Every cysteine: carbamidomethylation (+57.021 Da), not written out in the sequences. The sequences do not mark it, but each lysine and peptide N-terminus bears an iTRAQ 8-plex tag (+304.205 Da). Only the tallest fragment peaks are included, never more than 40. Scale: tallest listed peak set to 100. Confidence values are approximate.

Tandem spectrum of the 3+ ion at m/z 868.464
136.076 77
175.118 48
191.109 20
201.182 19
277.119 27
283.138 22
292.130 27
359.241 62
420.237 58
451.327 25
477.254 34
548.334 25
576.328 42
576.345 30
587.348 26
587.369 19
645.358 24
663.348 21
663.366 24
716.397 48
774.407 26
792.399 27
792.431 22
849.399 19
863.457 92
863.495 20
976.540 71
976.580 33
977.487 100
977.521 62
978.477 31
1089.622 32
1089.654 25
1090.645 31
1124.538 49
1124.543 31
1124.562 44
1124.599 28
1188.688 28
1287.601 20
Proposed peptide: DGVSEGQFYQVLLFELDAIR
Probability: 99%
Competing matches: none
Modified residues: only the fixed ones
Bond coverage: 16 of 19
Precursor neutral mass: 2602.370 Da
Order not fixed by the main ion series: G6-Q7, L16-D17, A18-I19
Peak identities:
136.076	immonium Y
175.118	y1
277.119	internal-FE
292.130	internal-YQ
359.241	y3
420.237	b1
477.254	b2
548.334	a3
576.328	b3
587.348	y5
645.358	b4-H2O
663.366	b4
716.397	y6
792.399	b5
863.457	y7
976.540	y8
977.487	b7
1089.622	y9
1124.543	b8
1188.688	y10
1287.601	b9

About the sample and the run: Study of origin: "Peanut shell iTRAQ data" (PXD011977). The sample is from Arachis hypogaea. The sample: run type: fraction series; material: shell; extract: high-pH reversed-phase peptide fraction; itraq channels: mixed treatment conditions. The protein sample was treated with trypsin for digestion. Mass spectrometer: TripleTOF 5600.